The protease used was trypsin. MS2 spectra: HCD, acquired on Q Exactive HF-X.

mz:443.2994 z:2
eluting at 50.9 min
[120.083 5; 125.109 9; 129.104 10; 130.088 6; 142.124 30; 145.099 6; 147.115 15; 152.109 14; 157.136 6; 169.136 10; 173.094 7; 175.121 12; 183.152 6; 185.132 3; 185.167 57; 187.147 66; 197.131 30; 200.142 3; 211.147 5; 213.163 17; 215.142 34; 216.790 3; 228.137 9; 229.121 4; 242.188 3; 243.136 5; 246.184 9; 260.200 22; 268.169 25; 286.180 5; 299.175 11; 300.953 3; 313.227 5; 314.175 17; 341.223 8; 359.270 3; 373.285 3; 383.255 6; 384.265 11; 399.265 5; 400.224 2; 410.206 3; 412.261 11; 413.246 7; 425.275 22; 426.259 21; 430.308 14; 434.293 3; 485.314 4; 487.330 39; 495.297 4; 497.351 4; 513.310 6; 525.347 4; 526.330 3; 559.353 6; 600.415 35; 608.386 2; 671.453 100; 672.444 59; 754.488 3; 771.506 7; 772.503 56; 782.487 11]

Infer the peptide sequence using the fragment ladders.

Precursor neutral mass is 884.584 Da (m/z 443.2994, charge state 2+).

y ladder, read from the C-terminal end, beginning with water plus a proton (19.018):
y1 147.115: +128.097 = K
y2 260.200: +113.085 = L/I
y3 373.285: +113.085 = L/I
y4 430.308: +57.023 = G
y5 487.330: +57.022 = G
y6 600.415: +113.085 = L/I
y7 671.453: +71.038 = A
y8 772.503: +101.050 = T
Final y -> MH+: 113.09 = L/I

b series, read from the N-terminus, beginning at a proton (1.007):
b2 215.142: +214.135 = a mass that would fit L/I + T
b3 286.180: +71.038 = A
b4 399.265: +113.085 = L/I
b 513.310: +114.045 = a mass that would fit N, or G + G
MH+ less water exceeds the last b ion by 354.27, corresponding to a gap, not read here

Result: LTALGGILK, 884.570 Da (calculated). Telling L from I takes more than these masses.

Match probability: 99%
Peak labels:
m/z 147.12: y1
m/z 260.20: y2
m/z 373.29: y3
m/z 430.31: y4
m/z 487.33: y5
m/z 600.42: y6
m/z 671.45: y7
m/z 772.50: y8
m/z 215.14: b2
m/z 286.18: b3
m/z 399.27: b4
m/z 513.31: b6
m/z 129.10: y1-H2O
m/z 130.09: y1-NH3
m/z 242.19: y2-H2O
m/z 754.49: y8-H2O
m/z 197.13: b2-H2O
m/z 268.17: b3-H2O
m/z 495.30: b6-H2O
m/z 608.39: b7-H2O
m/z 187.15: a2
m/z 485.31: a6
m/z 434.29: precursor-H2O(2+)
m/z 145.10: internal TA-CO
m/z 157.14: internal AL-CO
m/z 173.09: internal TA
m/z 185.13: internal AL
m/z 228.14: internal LGG
m/z 299.18: internal ALGG
m/z 341.22: internal LGGI